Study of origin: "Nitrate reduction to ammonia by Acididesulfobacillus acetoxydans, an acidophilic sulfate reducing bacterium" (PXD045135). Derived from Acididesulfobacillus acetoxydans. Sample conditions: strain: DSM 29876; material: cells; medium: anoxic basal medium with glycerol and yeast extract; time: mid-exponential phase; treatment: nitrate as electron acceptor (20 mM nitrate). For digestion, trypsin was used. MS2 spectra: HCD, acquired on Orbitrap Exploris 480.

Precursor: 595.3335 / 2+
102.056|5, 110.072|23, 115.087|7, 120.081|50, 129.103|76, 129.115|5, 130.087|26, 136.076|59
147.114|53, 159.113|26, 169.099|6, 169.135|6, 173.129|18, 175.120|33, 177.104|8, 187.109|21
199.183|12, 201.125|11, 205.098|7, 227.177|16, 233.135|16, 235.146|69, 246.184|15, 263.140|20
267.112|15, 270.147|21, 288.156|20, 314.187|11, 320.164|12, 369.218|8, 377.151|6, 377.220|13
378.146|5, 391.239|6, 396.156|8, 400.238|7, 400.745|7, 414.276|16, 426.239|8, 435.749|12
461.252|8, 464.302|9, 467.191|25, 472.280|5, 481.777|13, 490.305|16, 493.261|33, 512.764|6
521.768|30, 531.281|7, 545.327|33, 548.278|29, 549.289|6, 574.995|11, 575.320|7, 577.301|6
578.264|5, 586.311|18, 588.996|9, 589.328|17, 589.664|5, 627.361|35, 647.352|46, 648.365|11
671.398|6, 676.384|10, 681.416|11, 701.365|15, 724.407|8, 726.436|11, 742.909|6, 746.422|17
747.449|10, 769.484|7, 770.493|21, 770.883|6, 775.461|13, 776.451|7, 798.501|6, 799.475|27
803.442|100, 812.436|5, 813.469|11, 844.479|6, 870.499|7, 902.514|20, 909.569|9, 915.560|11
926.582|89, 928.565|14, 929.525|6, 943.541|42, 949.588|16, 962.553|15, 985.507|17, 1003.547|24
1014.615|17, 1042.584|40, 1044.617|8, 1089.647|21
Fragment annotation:
803.442,y8
647.352,y6
175.120,y1
548.278,y5
159.113,a2
1003.547,y10
270.147,b3-18
187.109,b2
288.156,b3
902.514,y9
746.422,y7
461.252,y4
369.218,b4-18
426.239,b5-18
169.099,b2-18
129.115,imm. R
Proposed peptide: SVTVGVVSATNR
Estimated confidence: 99%
Theoretical neutral mass: 1188.6463 Da
Mass error: +5.2 ppm
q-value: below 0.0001
Species: Acididesulfobacillus acetoxydans
Precursor neutral mass: 1188.652 Da
Residues the ladder does not order: S1-V2, A9-N11